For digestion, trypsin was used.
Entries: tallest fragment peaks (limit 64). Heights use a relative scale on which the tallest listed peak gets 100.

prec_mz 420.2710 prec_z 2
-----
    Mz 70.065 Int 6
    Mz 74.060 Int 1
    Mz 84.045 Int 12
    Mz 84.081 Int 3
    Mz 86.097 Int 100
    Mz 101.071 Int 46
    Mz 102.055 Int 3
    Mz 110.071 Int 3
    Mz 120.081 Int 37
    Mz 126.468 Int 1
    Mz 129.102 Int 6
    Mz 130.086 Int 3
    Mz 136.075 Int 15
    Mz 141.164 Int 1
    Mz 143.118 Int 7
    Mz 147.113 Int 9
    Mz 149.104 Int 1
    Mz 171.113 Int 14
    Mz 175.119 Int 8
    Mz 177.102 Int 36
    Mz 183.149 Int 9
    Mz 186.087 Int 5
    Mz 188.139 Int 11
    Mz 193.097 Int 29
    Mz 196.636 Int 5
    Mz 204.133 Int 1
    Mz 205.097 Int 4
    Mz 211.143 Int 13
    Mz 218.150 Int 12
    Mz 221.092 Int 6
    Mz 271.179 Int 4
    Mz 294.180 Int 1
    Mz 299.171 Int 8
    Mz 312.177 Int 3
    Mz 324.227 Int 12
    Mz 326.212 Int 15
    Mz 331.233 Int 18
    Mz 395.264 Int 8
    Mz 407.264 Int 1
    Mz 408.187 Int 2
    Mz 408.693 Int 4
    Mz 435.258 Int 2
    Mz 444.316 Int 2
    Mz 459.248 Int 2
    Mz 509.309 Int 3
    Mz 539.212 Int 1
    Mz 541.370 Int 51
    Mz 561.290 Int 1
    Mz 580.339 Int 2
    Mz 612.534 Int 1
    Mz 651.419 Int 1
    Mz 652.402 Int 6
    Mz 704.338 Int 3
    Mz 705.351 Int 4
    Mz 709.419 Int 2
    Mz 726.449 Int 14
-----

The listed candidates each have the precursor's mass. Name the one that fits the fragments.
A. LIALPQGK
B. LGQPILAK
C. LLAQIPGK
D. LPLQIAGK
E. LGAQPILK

Answer B: LGQPILAK. b and y ions matched in the spectrum: 3 for A, 9 for B, 3 for C, 5 for D and 4 for E.

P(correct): 99%
Identified fragments:
mz,ion
70.065,imm(P)
84.045,imm(Q-NH3)
84.081,imm(K-NH3)
86.097,imm(L/I)
101.071,imm(Q)
129.102,y1-H2O
130.086,y1-NH3
143.118,a2
147.113,y1
171.113,b2
183.149,int PI-CO
186.087,int GQ
211.143,int PI
218.150,y2
271.179,a3
299.171,b3
324.227,int PIL
331.233,y3
395.264,int PILA
444.316,y4
509.309,b5
541.370,y5
652.402,y6-NH3
709.419,y7-NH3
726.449,y7